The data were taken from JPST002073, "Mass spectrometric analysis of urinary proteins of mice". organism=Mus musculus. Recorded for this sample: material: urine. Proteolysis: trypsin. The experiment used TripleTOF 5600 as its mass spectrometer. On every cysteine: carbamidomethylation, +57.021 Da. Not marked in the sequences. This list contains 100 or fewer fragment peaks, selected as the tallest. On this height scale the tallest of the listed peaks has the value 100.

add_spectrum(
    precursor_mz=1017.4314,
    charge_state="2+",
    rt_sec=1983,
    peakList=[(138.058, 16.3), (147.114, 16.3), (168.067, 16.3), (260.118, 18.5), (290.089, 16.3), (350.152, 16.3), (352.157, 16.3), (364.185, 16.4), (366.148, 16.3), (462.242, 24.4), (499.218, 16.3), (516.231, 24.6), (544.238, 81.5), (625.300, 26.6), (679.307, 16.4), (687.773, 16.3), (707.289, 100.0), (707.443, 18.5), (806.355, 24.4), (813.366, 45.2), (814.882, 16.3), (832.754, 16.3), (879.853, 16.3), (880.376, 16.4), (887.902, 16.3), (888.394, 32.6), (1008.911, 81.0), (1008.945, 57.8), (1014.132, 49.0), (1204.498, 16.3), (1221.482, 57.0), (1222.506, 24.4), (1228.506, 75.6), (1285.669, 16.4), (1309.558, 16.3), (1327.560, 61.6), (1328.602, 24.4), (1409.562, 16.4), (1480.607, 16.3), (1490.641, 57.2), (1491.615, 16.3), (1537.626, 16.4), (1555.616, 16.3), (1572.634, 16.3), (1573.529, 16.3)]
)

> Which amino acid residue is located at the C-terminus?
Lysine [K].

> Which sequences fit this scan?
CVFHYVENGDSTYWEK
Est. probability: 0.99

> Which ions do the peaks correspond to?
707.289 [b5], 544.238 [b4], 1008.911 [prec-NH3^2], 1228.506 [y10], 1327.560 [y11], 1490.641 [y12], 1221.482 [b10], 813.366 [y6], 625.300 [y4], 516.231 [b8-H2O^2], 462.242 [y3], 806.355 [b6], 1409.562 [b12], 147.114 [y1], 879.853 [b14^2], 887.902 [y14^2], 1309.558 [y11-H2O], 1555.616 [b13-NH3], 1572.634 [b13]